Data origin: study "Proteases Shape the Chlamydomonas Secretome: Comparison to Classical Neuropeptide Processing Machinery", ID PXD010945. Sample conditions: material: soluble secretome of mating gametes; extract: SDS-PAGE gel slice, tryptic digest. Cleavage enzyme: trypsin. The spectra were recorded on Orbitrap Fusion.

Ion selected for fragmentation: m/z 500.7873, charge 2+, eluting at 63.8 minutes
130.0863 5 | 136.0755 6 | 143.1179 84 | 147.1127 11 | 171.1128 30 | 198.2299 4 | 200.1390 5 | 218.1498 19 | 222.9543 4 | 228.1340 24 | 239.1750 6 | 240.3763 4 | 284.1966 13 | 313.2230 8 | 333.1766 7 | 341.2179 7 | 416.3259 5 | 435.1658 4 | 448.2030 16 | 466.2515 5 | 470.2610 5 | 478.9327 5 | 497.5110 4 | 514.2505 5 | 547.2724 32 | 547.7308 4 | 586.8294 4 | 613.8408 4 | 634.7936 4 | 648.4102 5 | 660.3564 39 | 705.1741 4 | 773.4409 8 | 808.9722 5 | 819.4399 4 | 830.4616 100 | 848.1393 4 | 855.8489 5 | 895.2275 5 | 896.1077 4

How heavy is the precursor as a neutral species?
999.560 Da, where the mass equals 2 times (m/z − 1.00728).

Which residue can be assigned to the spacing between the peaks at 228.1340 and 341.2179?
Here the gap is 113.0839, a match for leucine or isoleucine (L/I) with its residue mass of 113.0841.

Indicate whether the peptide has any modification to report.
No, none to report.

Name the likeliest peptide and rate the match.
AVGLLVDDAK (0.99)

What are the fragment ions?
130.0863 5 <y1-NH3+> | 136.0755 6 <unknown> | 143.1179 84 <a2+> | 147.1127 11 <y1+> | 171.1128 30 <b2+> | 198.2299 4 <unknown> | 200.1390 5 <a3+> | 218.1498 19 <y2+> | 222.9543 4 <unknown> | 228.1340 24 <b3+> | 239.1750 6 <unknown> | 240.3763 4 <unknown> | 284.1966 13 <internal GLL> | 313.2230 8 <a4+> | 333.1766 7 <y3+> | 341.2179 7 <b4+> | 416.3259 5 <unknown> | 435.1658 4 <unknown> | 448.2030 16 <y4+> | 466.2515 5 <unknown> | 470.2610 5 <unknown> | 478.9327 5 <unknown> | 497.5110 4 <unknown> | 514.2505 5 <unknown> | 547.2724 32 <y5+> | 547.7308 4 <unknown> | 586.8294 4 <unknown> | 613.8408 4 <unknown> | 634.7936 4 <unknown> | 648.4102 5 <unknown> | 660.3564 39 <y6+> | 705.1741 4 <unknown> | 773.4409 8 <y7+> | 808.9722 5 <unknown> | 819.4399 4 <unknown> | 830.4616 100 <y8+> | 848.1393 4 <unknown> | 855.8489 5 <unknown> | 895.2275 5 <unknown> | 896.1077 4 <unknown>

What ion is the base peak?
m/z 830.4616 corresponds to y8+, i.e. the last 8 residues (GLLVDDAK), charge 1+.

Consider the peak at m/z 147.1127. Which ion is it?
The ion y1+ accounts for m/z 147.1127: the last residue (K), charge 1+.